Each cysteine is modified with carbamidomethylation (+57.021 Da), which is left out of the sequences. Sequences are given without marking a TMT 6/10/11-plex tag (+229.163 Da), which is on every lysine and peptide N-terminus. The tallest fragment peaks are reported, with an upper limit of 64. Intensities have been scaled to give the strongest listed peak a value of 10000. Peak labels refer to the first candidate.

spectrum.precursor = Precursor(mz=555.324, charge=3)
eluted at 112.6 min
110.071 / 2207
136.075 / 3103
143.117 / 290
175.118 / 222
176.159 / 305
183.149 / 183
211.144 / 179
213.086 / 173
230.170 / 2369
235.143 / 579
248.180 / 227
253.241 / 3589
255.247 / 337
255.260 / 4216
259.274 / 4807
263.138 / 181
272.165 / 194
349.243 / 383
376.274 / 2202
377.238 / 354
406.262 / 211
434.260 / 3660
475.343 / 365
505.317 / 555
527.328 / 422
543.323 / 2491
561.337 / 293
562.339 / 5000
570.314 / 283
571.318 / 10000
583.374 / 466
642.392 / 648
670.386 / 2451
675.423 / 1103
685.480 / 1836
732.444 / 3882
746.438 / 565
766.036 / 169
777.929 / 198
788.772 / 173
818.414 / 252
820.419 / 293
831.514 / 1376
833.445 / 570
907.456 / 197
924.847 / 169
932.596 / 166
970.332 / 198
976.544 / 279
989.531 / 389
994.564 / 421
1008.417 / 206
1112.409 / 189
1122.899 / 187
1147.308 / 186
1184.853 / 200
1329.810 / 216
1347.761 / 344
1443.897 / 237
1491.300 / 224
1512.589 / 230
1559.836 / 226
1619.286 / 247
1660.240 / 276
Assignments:
  571.318 b3
  562.339 y3
  732.444 y5
  434.260 b2
  136.075 imm. Y
  543.323 a3
  670.386 b4
  230.170 intact tag
  110.071 imm. H
  376.274 y1
  831.514 y6
  675.423 y4
  642.392 a4
  235.143 int. VY-CO
  833.445 b5
  505.317 y2
  989.531 b7
  349.243 a1
  377.238 b1
  406.262 a2
  263.138 int. VY
Likeliest peptide: FGHVYVGIGEK (99%)
Formula: C73[13C]8H124N16[15N]2O19; Monoisotopic mass: 1662.9499 Da; Matched intensity: 64%; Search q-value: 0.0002; From protein: Radial spoke head protein 9 homolog (MGAL_10B012726, A0A8B6GLW0); Protein's organism: Mytilus galloprovincialis

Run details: Sample source (organism): Mytilus galloprovincialis. Sample conditions: run type: fraction series; material: gills; mixed conditions: control, solvent control (acetone) and TDCPP 10 µg/L at 7 and 28 days; extract: high pH reversed-phase peptide fraction; fraction: fraction 7. The digest was prepared with trypsin. Measured on LTQ Orbitrap Elite.